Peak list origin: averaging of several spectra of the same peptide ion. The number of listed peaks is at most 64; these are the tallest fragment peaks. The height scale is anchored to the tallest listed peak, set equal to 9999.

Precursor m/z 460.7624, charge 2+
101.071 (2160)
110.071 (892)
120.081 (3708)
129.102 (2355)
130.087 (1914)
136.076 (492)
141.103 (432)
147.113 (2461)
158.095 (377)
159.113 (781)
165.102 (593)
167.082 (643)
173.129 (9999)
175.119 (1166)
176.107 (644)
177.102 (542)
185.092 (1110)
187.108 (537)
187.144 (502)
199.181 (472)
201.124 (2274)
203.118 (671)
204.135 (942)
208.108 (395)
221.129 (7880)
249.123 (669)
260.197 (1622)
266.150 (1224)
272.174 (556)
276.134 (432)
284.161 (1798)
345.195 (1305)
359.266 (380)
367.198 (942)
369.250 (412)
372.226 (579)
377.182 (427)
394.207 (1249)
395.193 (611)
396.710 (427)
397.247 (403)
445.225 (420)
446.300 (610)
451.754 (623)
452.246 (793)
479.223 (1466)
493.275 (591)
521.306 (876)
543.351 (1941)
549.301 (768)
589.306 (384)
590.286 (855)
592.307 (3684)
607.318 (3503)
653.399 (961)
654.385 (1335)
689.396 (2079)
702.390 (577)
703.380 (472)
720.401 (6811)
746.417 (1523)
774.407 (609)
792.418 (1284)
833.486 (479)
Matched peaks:
394.21 y4+
493.28 y5+ +V
607.32 y6+ +N
720.40 y7+ +L
833.49 y8+ +L
201.12 b2+ +SL
208.11 y2-H2O+
377.18 y4-NH3+
590.29 y6-NH3+
703.38 y7-NH3+
173.13 a2+
451.75 precursor-H2O++
452.25 precursor-NH3++
Top candidate: SLLNVPAGK plus a sodium ion in place of a proton (+21.982 Da), site not determined (prob. 99%)
Taxon: Escherichia coli

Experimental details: The specimen is from Escherichia coli. The data were collected using HCD fragmentation.